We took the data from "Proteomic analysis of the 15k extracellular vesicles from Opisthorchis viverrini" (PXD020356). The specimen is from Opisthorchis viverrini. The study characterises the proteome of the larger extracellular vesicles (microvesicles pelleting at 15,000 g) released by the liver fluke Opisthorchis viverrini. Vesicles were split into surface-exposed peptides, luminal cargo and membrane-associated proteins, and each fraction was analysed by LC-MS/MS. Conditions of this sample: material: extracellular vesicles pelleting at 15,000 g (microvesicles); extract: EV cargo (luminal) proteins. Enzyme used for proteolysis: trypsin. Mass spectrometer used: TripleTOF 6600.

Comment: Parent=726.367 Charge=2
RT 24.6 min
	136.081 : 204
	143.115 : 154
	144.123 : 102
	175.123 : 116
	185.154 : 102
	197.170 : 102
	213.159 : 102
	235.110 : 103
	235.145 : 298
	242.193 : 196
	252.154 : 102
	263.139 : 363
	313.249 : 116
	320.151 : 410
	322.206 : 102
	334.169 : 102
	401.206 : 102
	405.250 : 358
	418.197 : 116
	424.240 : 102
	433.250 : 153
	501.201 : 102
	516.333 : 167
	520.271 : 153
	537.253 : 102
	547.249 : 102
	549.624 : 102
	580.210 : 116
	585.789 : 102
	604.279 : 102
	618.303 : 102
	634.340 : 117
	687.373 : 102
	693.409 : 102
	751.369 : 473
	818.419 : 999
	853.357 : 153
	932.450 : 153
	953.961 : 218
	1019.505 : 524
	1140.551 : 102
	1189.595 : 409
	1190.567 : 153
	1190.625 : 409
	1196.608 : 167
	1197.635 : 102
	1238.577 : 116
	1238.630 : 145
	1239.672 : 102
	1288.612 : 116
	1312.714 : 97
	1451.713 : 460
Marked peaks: 818.419 [y7]; 1019.505 [y9]; 1189.595 [y11]; 263.139 [b2]; 405.250 [a4]; 235.145 [a2]; 433.250 [b4]; 520.271 [b5]; 932.450 [y8]
Call: YVGISNPAFVDNR
How sure: 90%
PTMs: none
Formula: C65H98N18O20
Intensity explained: 35%
Cleavages seen: 4 of 12
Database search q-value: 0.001
Observed mass: 1450.719 Da